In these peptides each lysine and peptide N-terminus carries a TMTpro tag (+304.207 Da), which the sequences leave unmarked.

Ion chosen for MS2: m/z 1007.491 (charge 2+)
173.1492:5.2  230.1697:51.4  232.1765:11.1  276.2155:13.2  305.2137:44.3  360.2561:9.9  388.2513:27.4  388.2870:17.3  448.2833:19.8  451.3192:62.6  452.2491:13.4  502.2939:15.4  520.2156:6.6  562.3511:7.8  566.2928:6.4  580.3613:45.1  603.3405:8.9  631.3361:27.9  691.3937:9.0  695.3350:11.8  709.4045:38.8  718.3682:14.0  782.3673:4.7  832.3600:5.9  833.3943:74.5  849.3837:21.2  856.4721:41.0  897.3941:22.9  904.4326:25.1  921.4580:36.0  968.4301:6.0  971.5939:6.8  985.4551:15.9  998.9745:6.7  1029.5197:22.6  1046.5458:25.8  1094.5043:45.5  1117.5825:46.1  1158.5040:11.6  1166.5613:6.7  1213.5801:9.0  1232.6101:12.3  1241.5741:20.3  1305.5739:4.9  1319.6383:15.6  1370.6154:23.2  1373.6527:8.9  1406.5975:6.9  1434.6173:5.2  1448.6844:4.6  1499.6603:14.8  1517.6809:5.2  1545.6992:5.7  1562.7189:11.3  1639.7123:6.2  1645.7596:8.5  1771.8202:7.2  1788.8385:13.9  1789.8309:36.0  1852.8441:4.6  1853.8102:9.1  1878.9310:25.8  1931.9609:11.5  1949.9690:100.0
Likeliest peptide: M(+15.99)NESDAW(+3.99)FEEK - very likely
Chemical formula: C75[13C]14H134N16[15N]4O30S; Theoretical neutral mass: 2012.9647 Da; Matched intensity: 59%; Bond coverage: 10 of 10; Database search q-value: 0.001; Species: Mus musculus; Neutral mass: 2012.967 Da; Order not shown by the fragments: none
Assignments: 305.2137 = cleaved tag, 451.3192 = y1, 452.2491 = b1, 502.2939 = b2-CH4SO, 562.3511 = y2-H2O, 566.2928 = b2, 580.3613 = y2, 631.3361 = b3-CH4SO, 691.3937 = y3-H2O, 695.3350 = b3, 709.4045 = y3, 718.3682 = b4-CH4SO, 782.3673 = b4, 833.3943 = b5-CH4SO, 856.4721 = y4, 897.3941 = b5, 904.4326 = b6-CH4SO, 968.4301 = b6, 998.9745 = p-NH3++, 1029.5197 = y5-NH3, 1046.5458 = y5, 1094.5043 = b7-CH4SO, 1117.5825 = y6, 1158.5040 = b7, 1232.6101 = y7, 1241.5741 = b8-CH4SO, 1305.5739 = b8, 1319.6383 = y8, 1370.6154 = b9-CH4SO, 1434.6173 = b9, 1448.6844 = y9, 1499.6603 = b10-CH4SO, 1545.6992 = y10-NH3, 1562.7189 = y10

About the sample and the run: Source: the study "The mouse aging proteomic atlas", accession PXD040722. Sampled organism(s): Mus musculus. Conditions of this sample: strain: C57BL/6J; genotype: wild type; mixed in run: ages 6, 15, 24 and 30 months. enzyme=trypsin. Analysis was carried out on Orbitrap Fusion Lumos.